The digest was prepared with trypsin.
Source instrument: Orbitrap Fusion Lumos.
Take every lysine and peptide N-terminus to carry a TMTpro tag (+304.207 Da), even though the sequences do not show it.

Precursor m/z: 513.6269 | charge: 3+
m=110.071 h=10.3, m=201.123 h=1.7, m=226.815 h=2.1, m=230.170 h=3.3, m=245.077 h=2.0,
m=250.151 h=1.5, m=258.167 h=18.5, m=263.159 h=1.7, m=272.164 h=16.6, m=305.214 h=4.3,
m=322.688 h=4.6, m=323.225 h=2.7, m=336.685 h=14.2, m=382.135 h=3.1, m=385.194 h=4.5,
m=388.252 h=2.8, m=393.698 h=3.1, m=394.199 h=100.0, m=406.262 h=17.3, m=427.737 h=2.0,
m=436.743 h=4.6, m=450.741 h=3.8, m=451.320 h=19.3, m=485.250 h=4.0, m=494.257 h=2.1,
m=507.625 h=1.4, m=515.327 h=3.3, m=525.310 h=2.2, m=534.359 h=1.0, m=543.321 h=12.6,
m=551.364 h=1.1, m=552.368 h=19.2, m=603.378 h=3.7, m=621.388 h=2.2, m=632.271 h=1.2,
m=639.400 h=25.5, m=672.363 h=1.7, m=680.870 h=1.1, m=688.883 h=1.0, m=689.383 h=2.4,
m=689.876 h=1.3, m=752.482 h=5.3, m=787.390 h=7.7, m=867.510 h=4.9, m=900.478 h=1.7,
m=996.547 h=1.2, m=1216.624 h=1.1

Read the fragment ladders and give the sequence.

The neutral mass of the precursor (m/z 513.6269, 3+) is 1537.859 Da.

y ladder, read from the C-terminal end, beginning with water plus a proton (19.018):
y1 451.320: +432.302 = K(+304.21)
y2 552.368: +101.048 = T
y3 639.400: +87.032 = S
y4 752.482: +113.082 = L/I
y5 867.510: +115.028 = D
y6 996.547: +129.037 = E
Intact peptide (MH+) less the final y ion: 542.32 = a gap that fits H + T, after taking off the terminal +304.21 (order open)

Reading from the N-terminal end, the b series starts at a proton (1.007):
b1 406.262: +405.255 = T with the terminal +304.21
b2 543.321: +137.059 = H
b3 672.363: +129.042 = E
b4 787.390: +115.027 = D
b5 900.478: +113.088 = L/I
Last b ion to MH+ minus water: 620.38 = a gap, left open

Match = THEDLSTK, mass (calc.) = 1537.860 Da. The ladders do not distinguish L from I.

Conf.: 0.99
Assignments:
b4++: 394.199
y3: 639.400
y1: 451.320
y2: 552.368
b1: 406.262
b2++: 272.164
b3++: 336.685
b2: 543.321
imm H: 110.071
b4: 787.390
y4: 752.482
y5: 867.510
b4-H2O++: 385.194
cleaved tag: 305.214
b6-H2O++: 485.250
b5++: 450.741
a2: 515.327
int. HED: 382.135
y3-H2O: 621.388
b2-H2O: 525.310
b6++: 494.257
int. ED: 245.077
b2-H2O++: 263.159
b3: 672.363
b5: 900.478
int. LS: 201.123
precursor-H2O+++: 507.625
y6: 996.547
y2-H2O: 534.359